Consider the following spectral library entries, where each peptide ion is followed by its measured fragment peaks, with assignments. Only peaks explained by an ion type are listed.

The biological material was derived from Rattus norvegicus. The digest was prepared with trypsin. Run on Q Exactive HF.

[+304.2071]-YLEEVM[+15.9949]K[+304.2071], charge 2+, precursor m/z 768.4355
305.21 31 cleaved tag
440.28 24 a1
451.32 39 y1
468.28 55 b1
534.36 36 y2-CH4SO
581.36 28 b2
598.36 12 y2
633.43 20 y3-CH4SO
697.42 10 y3
710.40 44 b3
762.47 20 y4-CH4SO
811.45 14 a4
826.47 9 y4
839.45 73 b4
891.51 22 y5-CH4SO
910.52 53 a5
938.51 62 b5
1004.59 26 y6-CH4SO
1021.55 20 b6-CH4SO
1068.59 8 y6
1535.86 100 p
Probability correct: 0.99

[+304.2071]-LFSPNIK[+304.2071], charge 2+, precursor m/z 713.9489
120.08 12 immonium F
185.09 7 int SP
305.21 29 cleaved tag
390.30 23 a1
418.30 53 b1
451.32 45 y1
537.37 6 a2
564.40 13 y2
565.37 33 b2
624.40 9 a3
652.40 42 b3
678.45 7 y3
705.43 7 p-NH3 2+
775.50 80 y4
862.53 26 y5
863.49 23 b5
948.58 9 a6
976.58 19 b6
1009.60 23 y6
1426.89 100 p
Probability correct: 0.99

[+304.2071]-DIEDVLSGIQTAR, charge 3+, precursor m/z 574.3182
158.09 2 y1-NH3
175.12 7 y1
201.12 2 int LS
227.07 2 int ED-H2O
229.13 2 y2-NH3
245.08 2 int ED
246.16 2 y2
305.21 2 cleaved tag
347.20 5 y3
420.24 14 b1
458.24 2 y4-NH3
475.26 10 y4
505.33 2 a2
533.33 17 b2
588.35 6 y5
645.37 25 y6
662.37 13 b3
714.39 2 y7-H2O
715.38 2 y7-NH3
732.40 59 y7
759.38 2 b4-H2O
777.39 100 b4
827.47 4 y8-H2O
845.48 22 y8
848.47 3 a5
876.46 29 b5
944.55 2 y9
989.55 2 b6
1059.58 2 y10
Probability correct: 0.99